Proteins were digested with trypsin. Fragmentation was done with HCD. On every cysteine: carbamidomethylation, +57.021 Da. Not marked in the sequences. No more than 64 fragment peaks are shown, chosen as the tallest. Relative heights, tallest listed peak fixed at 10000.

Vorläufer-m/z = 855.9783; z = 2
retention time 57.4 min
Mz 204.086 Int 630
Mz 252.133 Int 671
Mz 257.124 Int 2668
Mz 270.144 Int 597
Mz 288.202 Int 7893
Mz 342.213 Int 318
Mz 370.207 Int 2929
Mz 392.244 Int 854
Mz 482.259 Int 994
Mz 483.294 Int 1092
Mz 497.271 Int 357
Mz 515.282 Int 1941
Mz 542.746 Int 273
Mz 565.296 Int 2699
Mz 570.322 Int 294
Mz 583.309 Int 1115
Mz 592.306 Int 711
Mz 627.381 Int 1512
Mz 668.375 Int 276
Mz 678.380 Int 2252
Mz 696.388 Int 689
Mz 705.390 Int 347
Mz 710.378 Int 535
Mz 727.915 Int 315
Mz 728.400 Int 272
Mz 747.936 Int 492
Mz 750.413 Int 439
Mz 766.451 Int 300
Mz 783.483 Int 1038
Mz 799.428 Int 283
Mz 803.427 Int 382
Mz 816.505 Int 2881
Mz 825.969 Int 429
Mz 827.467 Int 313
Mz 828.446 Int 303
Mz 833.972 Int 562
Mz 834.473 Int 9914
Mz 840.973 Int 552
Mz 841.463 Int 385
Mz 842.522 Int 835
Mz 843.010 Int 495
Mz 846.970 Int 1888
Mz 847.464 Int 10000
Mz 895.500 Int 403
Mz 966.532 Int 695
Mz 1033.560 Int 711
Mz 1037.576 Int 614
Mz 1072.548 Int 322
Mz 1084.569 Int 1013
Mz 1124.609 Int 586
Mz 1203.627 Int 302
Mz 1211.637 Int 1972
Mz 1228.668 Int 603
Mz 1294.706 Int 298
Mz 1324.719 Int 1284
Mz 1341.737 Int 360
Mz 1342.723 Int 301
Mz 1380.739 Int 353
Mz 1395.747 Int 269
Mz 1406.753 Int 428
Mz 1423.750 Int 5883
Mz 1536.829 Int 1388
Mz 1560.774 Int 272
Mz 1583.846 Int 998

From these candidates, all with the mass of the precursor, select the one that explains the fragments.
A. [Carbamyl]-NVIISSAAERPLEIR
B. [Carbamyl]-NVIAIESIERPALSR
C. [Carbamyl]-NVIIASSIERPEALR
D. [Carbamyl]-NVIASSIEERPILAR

Option: A; peptide: [Carbamyl]-NVIISSAAERPLEIR. Number of matched b and y ions: 16 for A, 5 for B, 11 for C and 6 for D.

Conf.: confident, 99%
Annotation:
y2 288.202
y5 627.381
y6 783.483
y11 1228.668
y12 1341.737
y13^2+ 727.915
b2 257.124
b3 370.207
b4 483.294
b5 570.322
b7 728.400
b8 799.428
b10 1084.569
b12 1294.706
b13 1423.750
b14 1536.829
y6-17 766.451
y7-17 895.500
y8-17 966.532
y9-17 1037.576
y10-17 1124.609
y11-17 1211.637
y12-17 1324.719
b7-18 710.378
a3 342.213
a13 1395.747
p-18^2+ 846.970
p-17^2+ 847.464